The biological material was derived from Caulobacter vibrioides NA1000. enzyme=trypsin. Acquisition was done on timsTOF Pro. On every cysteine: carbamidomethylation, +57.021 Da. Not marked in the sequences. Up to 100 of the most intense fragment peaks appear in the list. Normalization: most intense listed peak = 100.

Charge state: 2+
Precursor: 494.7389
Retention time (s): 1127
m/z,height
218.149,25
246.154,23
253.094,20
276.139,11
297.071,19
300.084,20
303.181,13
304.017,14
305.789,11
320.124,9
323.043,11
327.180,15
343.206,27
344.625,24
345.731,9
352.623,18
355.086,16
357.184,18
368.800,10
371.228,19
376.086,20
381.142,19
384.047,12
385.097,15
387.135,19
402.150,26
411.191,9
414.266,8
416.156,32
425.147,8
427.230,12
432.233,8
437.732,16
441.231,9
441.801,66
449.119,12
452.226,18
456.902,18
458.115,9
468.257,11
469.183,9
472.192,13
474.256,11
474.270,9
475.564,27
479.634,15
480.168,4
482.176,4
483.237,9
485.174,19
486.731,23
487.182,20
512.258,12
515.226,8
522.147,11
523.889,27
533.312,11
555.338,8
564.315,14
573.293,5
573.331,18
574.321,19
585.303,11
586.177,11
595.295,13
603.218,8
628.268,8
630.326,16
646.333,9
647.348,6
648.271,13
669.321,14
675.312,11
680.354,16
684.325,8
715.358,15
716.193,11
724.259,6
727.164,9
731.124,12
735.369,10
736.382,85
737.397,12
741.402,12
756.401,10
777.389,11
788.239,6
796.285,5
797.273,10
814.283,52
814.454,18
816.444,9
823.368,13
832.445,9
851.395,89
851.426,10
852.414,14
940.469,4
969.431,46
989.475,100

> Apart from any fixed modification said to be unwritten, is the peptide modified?
No reportable modification.

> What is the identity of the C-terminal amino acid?
Arginine, written R.

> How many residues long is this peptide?
Its length is 8 residues.

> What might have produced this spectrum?
HDYVMPAR
Estimated confidence: 99%
Also possible: -

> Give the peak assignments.
246.154: y2; 343.206: y3; 474.256: y4; 736.382: y6; 851.395: y7; 253.094: b2; 416.156: b3; 515.226: b4

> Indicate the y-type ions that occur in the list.
y2, y3, y4, y6 and y7.